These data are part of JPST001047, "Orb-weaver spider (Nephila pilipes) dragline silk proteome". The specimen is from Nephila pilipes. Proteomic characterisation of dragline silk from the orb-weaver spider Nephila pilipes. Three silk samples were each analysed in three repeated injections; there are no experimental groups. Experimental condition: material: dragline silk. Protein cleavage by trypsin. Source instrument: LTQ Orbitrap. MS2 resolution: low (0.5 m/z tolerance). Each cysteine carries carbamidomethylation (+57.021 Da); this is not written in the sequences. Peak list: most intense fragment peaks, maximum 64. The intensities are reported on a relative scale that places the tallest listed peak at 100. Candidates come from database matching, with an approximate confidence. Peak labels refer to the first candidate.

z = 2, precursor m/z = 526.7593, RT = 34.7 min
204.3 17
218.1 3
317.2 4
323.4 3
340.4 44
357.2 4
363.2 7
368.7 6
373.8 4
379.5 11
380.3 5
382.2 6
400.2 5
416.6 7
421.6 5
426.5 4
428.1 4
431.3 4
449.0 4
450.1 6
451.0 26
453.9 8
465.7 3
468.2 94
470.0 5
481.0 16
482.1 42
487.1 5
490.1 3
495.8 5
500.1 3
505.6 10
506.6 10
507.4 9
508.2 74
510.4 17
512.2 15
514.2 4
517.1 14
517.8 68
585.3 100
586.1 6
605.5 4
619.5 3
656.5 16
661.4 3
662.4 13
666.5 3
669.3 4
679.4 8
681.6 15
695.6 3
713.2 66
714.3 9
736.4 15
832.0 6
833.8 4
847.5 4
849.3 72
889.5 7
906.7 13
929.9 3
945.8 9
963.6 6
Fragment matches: 204.3 [y3 +GGA], 317.2 [y4 +L], 431.3 [y6 +GG], 585.3 [y8 +GP], 713.2 [y9 +Q], 340.4 [b4], 468.2 [b5 +Q], 679.4 [b8 +GPG], 736.4 [b9 +G], 849.3 [b10 +L], 906.7 [b11 +G], 963.6 [b12 +G], 450.1 [b5-H2O], 451.0 [b5-NH3], 508.2 [b6-NH3], 661.4 [b8-H2O], 662.4 [b8-NH3], 889.5 [b11-NH3], 517.8 [parent-H2O(2+)], 586.1 [y8+i], 714.3 [y9+i]
Sequences that fit:
#1 GPGQQGPGGLGGA, 99%
Mods: none
Chemical formula: C43H69N15O16
Theoretical neutral mass: 1051.5047 Da
Bonds covered: 8 of 12
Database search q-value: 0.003
Measured neutral mass: 1051.504 Da
Cleavage: one end was not made by the enzyme
Stretches of unproven order: G1-Q4, G6-P7